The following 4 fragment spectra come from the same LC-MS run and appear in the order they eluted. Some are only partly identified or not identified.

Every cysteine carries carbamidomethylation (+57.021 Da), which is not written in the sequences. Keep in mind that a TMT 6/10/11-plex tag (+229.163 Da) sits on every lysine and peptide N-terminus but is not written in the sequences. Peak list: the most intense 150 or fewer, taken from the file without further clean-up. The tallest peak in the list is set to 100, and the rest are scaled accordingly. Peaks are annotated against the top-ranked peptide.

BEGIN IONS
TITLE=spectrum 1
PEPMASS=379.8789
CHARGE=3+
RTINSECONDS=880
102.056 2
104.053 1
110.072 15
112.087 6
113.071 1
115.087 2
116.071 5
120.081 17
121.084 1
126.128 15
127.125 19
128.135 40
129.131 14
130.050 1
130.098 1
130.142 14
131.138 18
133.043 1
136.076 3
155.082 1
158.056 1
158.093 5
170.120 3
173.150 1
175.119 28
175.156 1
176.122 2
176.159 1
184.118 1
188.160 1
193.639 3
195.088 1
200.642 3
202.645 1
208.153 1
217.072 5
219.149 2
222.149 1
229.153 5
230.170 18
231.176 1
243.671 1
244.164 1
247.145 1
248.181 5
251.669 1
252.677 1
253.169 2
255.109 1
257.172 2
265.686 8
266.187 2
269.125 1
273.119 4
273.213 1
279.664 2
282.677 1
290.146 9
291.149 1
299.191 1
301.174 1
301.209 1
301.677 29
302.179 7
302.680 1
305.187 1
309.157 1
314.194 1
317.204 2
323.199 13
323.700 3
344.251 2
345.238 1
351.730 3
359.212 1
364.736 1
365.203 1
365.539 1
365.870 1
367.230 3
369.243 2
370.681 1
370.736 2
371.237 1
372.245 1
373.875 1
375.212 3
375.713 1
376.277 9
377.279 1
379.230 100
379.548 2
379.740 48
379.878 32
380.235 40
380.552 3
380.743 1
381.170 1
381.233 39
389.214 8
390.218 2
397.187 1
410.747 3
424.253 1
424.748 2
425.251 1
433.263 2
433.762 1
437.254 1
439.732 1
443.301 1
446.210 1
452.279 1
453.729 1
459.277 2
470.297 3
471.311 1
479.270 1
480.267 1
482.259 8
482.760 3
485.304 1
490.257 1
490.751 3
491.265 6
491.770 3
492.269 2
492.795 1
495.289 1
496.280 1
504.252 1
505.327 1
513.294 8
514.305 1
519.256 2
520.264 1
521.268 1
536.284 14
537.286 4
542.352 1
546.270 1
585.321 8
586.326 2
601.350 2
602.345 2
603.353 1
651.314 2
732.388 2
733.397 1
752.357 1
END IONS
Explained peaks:
128.135,tag reporter
379.878,precursor+++
301.677,b3++
175.119,y1
127.125,tag reporter
230.170,whole tag
131.138,tag reporter
120.081,F immonium
126.128,tag reporter
536.284,y4
129.131,tag reporter
130.142,tag reporter
290.146,y2
585.321,b3-NH3
389.214,y3
482.259,b6++
302.179,b3++ iso1
112.087,R-NH3 immonium
158.093,y1-NH3
273.119,y2-NH3
537.286,y4 iso1
193.639,b1++
482.760,b6++ iso1
375.212,b4++
470.297,b2-NH3
586.326,b3-NH3 iso1
602.345,b3
424.748,b5++
519.256,y4-NH3
732.388,b4-NH3
219.149,int. FV-CO
176.122,y1 iso1
390.218,y3 iso1
651.314,y5
375.713,b4++ iso1
752.357,y6
121.084,F immonium iso1
520.264,y4-NH3 iso1
244.164,b2++
733.397,b4-NH3 iso1
603.353,b3 iso1
373.875,precursor-H2O+++
247.145,int. FV
291.149,y2 iso1
231.176,whole tag iso1
425.251,b5++ iso1
302.680,b3++ iso2
Potential peptides:
1) RTDFVDR (99%)
Modifications: only the fixed ones; Molecular formula: C46[13C]4H81N14[15N]O15

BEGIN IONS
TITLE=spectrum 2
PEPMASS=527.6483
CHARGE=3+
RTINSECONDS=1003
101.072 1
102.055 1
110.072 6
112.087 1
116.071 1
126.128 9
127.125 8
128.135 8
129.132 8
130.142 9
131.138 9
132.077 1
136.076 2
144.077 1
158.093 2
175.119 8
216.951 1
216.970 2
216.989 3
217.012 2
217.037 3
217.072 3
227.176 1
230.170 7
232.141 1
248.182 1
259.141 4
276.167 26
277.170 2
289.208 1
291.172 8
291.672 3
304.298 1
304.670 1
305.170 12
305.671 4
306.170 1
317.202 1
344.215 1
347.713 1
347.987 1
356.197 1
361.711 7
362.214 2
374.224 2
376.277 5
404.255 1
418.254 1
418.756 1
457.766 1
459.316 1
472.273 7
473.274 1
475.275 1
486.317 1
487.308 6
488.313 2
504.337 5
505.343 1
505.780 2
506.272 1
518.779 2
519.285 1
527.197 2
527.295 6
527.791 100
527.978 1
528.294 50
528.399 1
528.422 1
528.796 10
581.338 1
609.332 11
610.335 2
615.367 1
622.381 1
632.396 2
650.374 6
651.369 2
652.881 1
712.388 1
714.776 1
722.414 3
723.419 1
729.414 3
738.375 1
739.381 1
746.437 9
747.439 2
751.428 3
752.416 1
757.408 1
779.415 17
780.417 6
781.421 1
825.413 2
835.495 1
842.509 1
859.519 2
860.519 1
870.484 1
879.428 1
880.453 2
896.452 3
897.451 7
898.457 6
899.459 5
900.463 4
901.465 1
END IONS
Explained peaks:
305.170,b3++
609.332,b3
131.138,tag reporter
126.128,tag reporter
130.142,tag reporter
746.437,y4
129.132,tag reporter
128.135,tag reporter
127.125,tag reporter
361.711,b4++
472.273,b2
230.170,whole tag
110.072,H immonium
487.308,y2-NH3
376.277,y1
504.337,y2
305.671,b3++ iso1
722.414,b4
729.414,y4-NH3
610.335,b3 iso1
747.439,y4 iso1
362.214,b4++ iso1
632.396,y3
859.519,y5
488.313,y2-NH3 iso1
418.254,b5++
581.338,a3
475.275,b6++
615.367,y3-NH3
344.215,b1
473.274,b2 iso1
723.419,b4 iso1
835.495,b5
418.756,b5++ iso1
101.072,Q immonium
860.519,y5 iso1
505.343,y2 iso1
306.170,b3++ iso2
Potential peptides:
1) NQHLINQQK (99%)
Modifications: only the fixed ones; Molecular formula: C63[13C]8H119N19[15N]2O19

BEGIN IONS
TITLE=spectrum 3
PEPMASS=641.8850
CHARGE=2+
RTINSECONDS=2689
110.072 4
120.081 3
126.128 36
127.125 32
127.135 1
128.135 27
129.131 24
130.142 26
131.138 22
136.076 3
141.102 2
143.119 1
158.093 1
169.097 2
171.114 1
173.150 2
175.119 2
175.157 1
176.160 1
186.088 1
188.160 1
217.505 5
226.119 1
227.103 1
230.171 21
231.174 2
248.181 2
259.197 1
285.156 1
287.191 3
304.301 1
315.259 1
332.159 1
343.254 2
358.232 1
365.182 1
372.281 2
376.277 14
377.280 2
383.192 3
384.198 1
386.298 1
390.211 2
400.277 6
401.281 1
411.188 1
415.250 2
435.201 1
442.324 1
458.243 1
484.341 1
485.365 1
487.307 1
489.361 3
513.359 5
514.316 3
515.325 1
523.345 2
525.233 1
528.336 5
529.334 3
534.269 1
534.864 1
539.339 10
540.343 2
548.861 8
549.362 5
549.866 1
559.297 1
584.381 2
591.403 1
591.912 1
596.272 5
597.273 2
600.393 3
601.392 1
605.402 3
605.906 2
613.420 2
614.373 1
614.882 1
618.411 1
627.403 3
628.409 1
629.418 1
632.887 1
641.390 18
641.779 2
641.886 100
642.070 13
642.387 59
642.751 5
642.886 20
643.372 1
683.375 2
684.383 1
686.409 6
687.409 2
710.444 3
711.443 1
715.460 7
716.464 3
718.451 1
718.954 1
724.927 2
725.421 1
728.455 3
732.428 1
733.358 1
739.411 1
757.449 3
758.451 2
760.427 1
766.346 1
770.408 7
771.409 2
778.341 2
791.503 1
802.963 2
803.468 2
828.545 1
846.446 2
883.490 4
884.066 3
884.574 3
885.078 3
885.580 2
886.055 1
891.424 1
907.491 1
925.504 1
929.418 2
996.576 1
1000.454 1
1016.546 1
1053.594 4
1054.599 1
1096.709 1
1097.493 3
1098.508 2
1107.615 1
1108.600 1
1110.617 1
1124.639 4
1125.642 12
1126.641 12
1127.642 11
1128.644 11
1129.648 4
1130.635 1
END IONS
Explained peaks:
641.886,precursor++
642.387,precursor++ iso1
126.128,tag reporter
127.125,tag reporter
128.135,tag reporter
130.142,tag reporter
129.131,tag reporter
131.138,tag reporter
230.171,whole tag
642.886,precursor++ iso2
376.277,y1
120.081,F immonium
600.393,b4
343.254,b1
683.375,y3
377.280,y1 iso1
523.345,y2
231.174,whole tag iso1
760.427,b5
907.491,b6
732.428,a5
315.259,a1
487.307,b3
601.392,b4 iso1
684.383,y3 iso1
127.135,tag reporter
Potential peptides:
1) ISGLCFK (80%)
2) IGSLCFK (5%)
Likely interfering peptide: NAVITVPAYFNDSQR, charge 3, m/z 642.01; its peaks: y1 175.119, y3 390.211, b2 415.250, b3 514.316, b4 627.403, b5 728.455, y6 766.346, y7 929.418, y8 1000.454

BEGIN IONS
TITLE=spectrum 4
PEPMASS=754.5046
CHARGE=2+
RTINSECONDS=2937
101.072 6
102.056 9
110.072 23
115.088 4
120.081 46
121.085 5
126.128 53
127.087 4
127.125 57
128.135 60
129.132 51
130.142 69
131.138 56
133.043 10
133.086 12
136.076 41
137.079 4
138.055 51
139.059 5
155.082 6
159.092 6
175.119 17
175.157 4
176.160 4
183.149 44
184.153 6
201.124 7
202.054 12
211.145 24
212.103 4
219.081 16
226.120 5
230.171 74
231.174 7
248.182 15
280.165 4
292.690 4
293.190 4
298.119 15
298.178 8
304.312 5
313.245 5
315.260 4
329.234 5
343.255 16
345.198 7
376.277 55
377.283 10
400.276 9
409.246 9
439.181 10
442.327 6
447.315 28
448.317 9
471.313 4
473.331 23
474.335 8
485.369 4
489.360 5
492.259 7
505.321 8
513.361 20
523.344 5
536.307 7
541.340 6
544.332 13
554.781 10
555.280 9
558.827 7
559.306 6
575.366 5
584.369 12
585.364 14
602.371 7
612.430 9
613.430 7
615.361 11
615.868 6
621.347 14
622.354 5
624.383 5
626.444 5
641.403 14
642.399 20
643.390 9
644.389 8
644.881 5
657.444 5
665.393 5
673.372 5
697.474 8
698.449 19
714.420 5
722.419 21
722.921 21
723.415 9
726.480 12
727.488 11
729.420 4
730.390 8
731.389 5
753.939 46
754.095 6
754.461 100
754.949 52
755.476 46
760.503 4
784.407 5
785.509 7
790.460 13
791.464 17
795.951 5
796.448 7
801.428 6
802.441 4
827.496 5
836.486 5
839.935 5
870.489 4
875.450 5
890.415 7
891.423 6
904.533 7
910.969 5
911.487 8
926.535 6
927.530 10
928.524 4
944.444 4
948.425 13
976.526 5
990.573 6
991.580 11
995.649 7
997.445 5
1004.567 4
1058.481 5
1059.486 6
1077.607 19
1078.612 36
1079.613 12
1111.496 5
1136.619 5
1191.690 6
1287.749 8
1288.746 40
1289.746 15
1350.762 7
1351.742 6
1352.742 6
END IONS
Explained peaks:
230.171,whole tag
130.142,tag reporter
128.135,tag reporter
127.125,tag reporter
131.138,tag reporter
376.277,y1
126.128,tag reporter
129.132,tag reporter
447.315,y2
513.361,b3
377.283,y1 iso1
448.317,y2 iso1
400.276,b2
995.649,y8
785.509,y6
231.174,whole tag iso1
485.369,a3
Potential peptides:
1) GLLPIPVAAAK (85%)
2) none of these (15%)
Modifications: only the fixed ones; Molecular formula: C66[13C]8H128N14[15N]2O16

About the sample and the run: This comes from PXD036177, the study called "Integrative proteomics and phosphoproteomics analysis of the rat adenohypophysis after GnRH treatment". Organism(s): Rattus norvegicus. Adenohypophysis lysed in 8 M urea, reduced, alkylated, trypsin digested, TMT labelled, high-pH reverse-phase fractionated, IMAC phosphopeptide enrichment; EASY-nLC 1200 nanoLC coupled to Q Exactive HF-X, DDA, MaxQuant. Experimental condition: material: adenohypophysis; multiplexed conditions: negative control and GnRH (gonadorelin) treated. Digestion protease: trypsin. These are HCD spectra.